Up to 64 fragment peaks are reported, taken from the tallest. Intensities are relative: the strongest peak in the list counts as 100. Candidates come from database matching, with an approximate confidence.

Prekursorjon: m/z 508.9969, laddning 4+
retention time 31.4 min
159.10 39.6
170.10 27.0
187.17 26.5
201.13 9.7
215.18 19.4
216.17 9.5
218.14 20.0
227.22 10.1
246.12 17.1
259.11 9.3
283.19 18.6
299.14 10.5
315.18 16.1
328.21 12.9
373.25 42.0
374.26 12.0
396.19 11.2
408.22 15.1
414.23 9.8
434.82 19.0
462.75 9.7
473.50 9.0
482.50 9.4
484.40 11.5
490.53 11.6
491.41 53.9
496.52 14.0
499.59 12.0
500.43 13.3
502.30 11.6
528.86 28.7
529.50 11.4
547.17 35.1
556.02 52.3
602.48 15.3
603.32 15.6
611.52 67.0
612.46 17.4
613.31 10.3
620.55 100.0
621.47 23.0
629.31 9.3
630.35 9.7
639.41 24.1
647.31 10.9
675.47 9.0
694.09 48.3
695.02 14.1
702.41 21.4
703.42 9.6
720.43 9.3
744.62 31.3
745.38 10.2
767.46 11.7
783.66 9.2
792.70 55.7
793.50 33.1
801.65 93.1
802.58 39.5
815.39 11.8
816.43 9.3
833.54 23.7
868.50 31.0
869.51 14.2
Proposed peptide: NMSVNTFEEITKHEPEK
Confidence in the match: near certain
PTMs: none | Elemental formula: C87H137N23O31S | Calculated monoisotopic mass: 2031.9572 Da | Error: +0.7 ppm | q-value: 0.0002 | Measured neutral mass: 2031.958 Da
Matched peaks: y3 (373.25), y4 (502.30), y5 (639.41), y6 (767.46), y7 (868.50), y8^2 (491.41), y9^2 (556.02), y10^2 (620.55), y11^2 (694.09), y12^2 (744.62), y13^2 (801.65), b2 (246.12), b6 (647.31), b3-18 (315.18), b6-18 (629.31), a2 (218.14), b4-18 or y10^3 (414.23), y3 isotope (374.26), y7 isotope (869.51)

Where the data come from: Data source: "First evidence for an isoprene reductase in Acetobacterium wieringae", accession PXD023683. The sample: organism: enrichment culture (Acetobacterium wieringae and Comamonas sp.); material: cells; medium: H2/bicarbonate minimal medium; treatment: no isoprene; time: 10 days. Digestion protease: trypsin. Fragmentation was carried out by HCD, with Orbitrap Fusion Lumos as the instrument. MS2 resolution: low (0.5 m/z tolerance).